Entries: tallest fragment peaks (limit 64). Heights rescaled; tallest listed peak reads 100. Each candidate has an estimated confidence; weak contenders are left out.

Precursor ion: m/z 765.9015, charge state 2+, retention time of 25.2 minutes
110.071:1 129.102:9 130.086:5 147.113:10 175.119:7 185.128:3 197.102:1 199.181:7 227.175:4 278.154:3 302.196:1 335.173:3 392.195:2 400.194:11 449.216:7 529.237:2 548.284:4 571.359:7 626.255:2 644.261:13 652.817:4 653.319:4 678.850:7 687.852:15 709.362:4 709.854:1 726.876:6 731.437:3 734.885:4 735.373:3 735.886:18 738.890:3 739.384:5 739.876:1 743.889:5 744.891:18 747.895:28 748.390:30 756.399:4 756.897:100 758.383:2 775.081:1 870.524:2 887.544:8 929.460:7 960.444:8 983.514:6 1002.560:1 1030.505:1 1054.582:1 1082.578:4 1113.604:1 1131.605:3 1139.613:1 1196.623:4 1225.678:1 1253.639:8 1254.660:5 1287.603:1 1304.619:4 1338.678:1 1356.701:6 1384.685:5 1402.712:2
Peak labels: y(1)-H2O (129.102); y(1)-NH3 (130.086); y(1) (147.113); a(2) (199.181); b(2) (227.175); y(2) (278.154); y(3) (335.173); y(4) (392.195); y(5) (449.216); y(6) (548.284); b(5) (571.359); y(13)++ (652.817); y(13)++ isotope (653.319); y(14)++ (709.362); p-H2O++ (756.897); y(10) (960.444); b(9) (983.514); a(10) (1054.582); b(10) (1082.578); b(11) (1139.613); b(12) (1196.623); b(13) (1253.639); y(13)-NH3 (1287.603); y(13) (1304.619); b(14) (1384.685)
ID: LLTSRPGEEVGGGMK
Reliability: high
PTMs: none; Monoisotopic mass: 1529.7872 Da; Precursor mass error: +0.8 ppm; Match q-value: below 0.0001; From protein: Uncharacterized protein (FRAAL6510, Q0RBQ1); Protein positions: 316-330; Precursor neutral mass: 1529.788 Da; Order not fixed by the main ion series: T3-R5, P6-E9

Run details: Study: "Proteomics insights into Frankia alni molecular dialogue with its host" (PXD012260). Source species: Frankia alni ACN14a. Proteolysis: trypsin. Instrument = Q Exactive.